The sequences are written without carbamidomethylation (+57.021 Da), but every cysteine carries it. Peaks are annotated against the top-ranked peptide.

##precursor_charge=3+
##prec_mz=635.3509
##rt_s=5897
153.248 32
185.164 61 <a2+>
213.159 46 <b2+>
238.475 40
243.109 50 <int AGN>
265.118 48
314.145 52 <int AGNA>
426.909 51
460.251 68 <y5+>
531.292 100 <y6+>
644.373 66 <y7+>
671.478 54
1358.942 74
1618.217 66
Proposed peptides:
1. VLEYLTAEVLELAGNAAK 60%
Observed mass: 1903.031 Da

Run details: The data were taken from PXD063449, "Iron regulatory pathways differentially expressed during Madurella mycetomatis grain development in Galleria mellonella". Sampled organism(s): Madurella mycetomatis. The sample: strain: MM55; material: mycelia; treatment: iron limitation; time: 7 days; medium: iron-deplete yeast nitrogen base with glucose and glutamine, pH 6.5; extract: SDS lysate, FASP tryptic digest. Cleavage enzyme: trypsin. Acquisition: HCD on Q Exactive.